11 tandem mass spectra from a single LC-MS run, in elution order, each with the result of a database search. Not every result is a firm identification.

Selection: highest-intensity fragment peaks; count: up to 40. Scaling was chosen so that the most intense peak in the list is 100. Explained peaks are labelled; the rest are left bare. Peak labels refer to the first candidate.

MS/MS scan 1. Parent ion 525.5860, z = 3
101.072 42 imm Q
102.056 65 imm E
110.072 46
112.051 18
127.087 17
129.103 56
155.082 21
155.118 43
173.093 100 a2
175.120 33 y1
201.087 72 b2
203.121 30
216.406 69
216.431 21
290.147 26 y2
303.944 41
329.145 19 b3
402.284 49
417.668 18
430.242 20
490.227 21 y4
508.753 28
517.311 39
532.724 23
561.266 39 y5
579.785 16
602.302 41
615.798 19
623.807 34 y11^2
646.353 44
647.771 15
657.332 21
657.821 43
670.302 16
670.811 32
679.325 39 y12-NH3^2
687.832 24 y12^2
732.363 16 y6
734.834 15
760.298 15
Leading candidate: AEQAEADKK[Carbamyl]AAEDR - very likely; or AEQAEADK[Carbamyl]KAAEDR - long shot

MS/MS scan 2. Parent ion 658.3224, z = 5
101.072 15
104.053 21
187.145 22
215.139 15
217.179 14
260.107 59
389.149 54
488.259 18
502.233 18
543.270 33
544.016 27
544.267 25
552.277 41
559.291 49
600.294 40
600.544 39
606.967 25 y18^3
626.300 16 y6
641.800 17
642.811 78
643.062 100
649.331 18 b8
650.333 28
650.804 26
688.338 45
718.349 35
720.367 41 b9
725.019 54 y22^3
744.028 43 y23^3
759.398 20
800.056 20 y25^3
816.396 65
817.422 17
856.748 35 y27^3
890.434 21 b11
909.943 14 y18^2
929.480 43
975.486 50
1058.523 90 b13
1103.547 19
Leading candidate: VGP[Oxidation]PGPAGAP[Oxidation]GPAGPAGEPGKEGP[Oxidation]P[Oxidation]GLRGDP[Oxidation]GSHGR - long shot; or VGP[Oxidation]PGPAGAP[Oxidation]GPAGPAGEP[Oxidation]GKEGP[Oxidation]PGLRGDP[Oxidation]GSHGR - long shot; or VGP[Oxidation]PGPAGAP[Oxidation]GPAGP[Oxidation]AGEP[Oxidation]GKEGPPGLRGDP[Oxidation]GSHGR - long shot

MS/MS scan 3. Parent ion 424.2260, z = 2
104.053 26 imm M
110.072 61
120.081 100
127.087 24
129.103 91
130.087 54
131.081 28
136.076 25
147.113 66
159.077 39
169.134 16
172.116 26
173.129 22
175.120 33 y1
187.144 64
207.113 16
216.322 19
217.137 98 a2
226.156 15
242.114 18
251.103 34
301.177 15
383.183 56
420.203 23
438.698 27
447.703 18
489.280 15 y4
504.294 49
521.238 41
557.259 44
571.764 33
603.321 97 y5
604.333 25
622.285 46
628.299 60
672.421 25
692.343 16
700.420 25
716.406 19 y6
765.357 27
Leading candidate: MININSR - very likely

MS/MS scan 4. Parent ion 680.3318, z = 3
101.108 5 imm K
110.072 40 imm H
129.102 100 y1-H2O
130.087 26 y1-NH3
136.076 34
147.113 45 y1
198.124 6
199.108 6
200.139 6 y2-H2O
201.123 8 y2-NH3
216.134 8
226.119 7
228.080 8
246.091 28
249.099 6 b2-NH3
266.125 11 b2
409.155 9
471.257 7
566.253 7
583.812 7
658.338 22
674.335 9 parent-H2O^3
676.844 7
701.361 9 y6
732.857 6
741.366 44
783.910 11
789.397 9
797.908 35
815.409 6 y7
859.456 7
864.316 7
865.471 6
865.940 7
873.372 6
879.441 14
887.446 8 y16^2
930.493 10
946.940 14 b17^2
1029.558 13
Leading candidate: HQTVLDN[Deamidated]TEGKNPAEWAK - toss-up

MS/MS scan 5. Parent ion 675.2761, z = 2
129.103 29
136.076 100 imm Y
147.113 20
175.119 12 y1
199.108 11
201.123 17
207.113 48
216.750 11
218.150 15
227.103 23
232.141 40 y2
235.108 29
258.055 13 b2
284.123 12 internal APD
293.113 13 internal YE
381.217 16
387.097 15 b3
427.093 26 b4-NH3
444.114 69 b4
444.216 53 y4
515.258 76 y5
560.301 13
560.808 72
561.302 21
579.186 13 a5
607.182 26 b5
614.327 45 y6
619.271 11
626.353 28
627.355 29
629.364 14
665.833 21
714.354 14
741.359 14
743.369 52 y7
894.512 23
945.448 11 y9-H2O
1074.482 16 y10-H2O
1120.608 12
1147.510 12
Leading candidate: C[Carbamidomethyl]N[Ammonia-loss]EGYEVAPDGR - likely

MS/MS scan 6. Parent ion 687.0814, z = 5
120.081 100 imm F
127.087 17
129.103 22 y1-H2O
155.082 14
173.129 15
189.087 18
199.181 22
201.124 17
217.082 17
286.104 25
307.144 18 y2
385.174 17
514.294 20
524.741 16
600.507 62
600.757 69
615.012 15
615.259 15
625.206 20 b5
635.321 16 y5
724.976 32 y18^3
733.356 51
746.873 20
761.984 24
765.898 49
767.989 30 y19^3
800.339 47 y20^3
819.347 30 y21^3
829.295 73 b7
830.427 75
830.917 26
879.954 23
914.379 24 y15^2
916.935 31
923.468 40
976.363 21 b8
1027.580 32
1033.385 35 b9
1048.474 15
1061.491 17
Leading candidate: C[Pyro-carbamidomethyl]ETNHFGFGPEGC[Carbamidomethyl]KPC[Carbamidomethyl]DC[Carbamidomethyl]HHEGSLSLQC[Carbamidomethyl]K - long shot

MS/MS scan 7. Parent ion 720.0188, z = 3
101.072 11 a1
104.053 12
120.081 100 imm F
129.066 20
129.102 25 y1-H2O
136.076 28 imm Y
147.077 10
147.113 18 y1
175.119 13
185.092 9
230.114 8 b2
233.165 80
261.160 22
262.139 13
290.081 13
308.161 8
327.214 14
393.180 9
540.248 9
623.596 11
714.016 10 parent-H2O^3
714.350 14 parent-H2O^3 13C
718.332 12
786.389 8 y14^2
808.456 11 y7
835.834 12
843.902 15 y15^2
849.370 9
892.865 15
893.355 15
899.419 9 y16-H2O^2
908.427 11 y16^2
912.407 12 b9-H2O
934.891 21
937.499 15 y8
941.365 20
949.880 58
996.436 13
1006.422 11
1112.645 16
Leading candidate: QTIEN[Deamidated]SQGAYQEAFDISKK - very likely

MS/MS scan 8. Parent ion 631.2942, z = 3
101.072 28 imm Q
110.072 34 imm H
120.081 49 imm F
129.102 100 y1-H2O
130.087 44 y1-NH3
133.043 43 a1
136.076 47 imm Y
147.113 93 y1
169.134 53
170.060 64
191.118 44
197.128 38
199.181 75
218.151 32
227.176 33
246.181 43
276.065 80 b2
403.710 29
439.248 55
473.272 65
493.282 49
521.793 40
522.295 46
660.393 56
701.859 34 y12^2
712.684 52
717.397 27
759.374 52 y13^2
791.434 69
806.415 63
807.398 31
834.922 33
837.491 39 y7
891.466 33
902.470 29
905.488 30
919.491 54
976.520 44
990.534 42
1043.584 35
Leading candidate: C[Carbamidomethyl]DVN[Deamidated]GQNEHPVFAYLK - very likely

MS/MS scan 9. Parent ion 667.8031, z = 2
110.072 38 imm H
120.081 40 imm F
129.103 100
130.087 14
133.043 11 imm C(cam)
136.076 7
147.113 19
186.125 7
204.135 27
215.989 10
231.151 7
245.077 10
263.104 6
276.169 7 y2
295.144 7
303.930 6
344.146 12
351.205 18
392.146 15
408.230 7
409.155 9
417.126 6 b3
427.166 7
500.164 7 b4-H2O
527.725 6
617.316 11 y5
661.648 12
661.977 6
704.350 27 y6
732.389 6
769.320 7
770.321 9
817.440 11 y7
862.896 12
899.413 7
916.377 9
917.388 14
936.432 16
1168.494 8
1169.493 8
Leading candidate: C[Pyro-carbamidomethyl]IC[Carbamidomethyl]TLSGFHTR - likely

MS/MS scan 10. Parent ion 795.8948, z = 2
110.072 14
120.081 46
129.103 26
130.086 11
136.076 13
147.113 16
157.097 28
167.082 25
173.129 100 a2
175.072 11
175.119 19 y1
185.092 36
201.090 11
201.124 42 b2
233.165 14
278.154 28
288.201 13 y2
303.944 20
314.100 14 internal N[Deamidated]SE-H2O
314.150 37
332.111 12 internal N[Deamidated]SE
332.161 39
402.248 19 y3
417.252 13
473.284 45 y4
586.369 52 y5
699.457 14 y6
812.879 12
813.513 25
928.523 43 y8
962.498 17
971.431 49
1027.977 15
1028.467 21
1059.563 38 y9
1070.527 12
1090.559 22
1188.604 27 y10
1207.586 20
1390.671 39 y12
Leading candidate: SLN[Deamidated]SEMDNILANLR - near certain

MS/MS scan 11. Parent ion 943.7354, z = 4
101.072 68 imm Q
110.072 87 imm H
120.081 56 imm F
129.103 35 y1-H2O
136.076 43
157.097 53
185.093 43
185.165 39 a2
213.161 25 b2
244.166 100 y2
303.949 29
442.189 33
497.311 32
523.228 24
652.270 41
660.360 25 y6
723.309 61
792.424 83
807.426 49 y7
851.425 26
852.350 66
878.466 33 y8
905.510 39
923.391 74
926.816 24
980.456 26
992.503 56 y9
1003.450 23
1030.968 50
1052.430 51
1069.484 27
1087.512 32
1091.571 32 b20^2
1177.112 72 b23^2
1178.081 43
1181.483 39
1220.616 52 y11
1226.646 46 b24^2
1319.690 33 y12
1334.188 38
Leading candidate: LVQFQAPHLEEPHLGLESGVGGGVVDLNAFDSTLPK isolated at M+1 - likely

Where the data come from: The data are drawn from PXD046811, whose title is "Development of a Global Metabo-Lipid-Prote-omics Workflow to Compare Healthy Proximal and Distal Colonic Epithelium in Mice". The sample under study is from Mus musculus. The sample: genotype: wild type; health: healthy. Enzymatic digestion was performed using trypsin. Spectra from Q Exactive HF-X, fragmentation method HCD.